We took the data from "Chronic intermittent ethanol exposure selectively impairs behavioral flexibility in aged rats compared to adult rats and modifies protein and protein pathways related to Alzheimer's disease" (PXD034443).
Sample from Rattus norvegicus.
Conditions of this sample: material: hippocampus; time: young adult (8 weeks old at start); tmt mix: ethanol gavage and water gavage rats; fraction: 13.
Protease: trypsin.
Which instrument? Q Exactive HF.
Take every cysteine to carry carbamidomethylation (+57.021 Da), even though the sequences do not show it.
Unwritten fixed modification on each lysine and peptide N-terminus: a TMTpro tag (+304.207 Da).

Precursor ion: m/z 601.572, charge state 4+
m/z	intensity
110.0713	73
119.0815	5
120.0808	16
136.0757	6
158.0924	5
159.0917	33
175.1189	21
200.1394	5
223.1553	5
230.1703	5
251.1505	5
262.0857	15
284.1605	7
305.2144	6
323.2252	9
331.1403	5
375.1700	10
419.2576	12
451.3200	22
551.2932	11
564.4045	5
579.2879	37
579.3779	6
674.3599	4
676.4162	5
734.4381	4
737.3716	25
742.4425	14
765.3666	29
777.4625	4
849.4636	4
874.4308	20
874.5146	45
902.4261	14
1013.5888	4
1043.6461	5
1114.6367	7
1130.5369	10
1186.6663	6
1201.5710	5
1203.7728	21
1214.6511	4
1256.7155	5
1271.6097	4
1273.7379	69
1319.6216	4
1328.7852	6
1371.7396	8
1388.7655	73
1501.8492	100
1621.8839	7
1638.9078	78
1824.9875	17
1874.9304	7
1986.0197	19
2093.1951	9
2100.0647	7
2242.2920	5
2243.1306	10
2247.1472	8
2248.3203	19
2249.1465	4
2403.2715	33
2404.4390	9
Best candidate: NCWHLDAATRPTFLQLR
Reliability: 0.99
Theoretical neutral mass: 2402.2602 Da; Share of listed intensity explained: 75%; Bonds covered: 12 of 16; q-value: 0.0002; Species: Rattus norvegicus
Explained peaks: [(1501.8492, "y13"), (1638.9078, "y14"), (1388.7655, "y12"), (110.0713, "immonium H"), (1273.7379, "y11"), (874.5146, "y7"), (579.2879, "b2"), (159.0917, "immonium W"), (2403.2715, "precursor"), (765.3666, "b3"), (737.3716, "a3"), (175.1189, "y1"), (874.4308, "a4"), (1824.9875, "y15"), (120.0808, "immonium F"), (902.4261, "b4"), (419.2576, "b1"), (551.2932, "a2"), (1130.5369, "b6"), (1371.7396, "y12-NH3"), (1114.6367, "y9-NH3"), (1874.9304, "b13"), (1621.8839, "y14-NH3"), (305.2144, "intact tag"), (1256.7155, "y11-NH3"), (158.0924, "y1-NH3"), (676.4162, "y5"), (1201.5710, "b7"), (251.1505, "internal-HL"), (223.1553, "internal-HL-CO"), (777.4625, "y6"), (1013.5888, "y8-NH3")]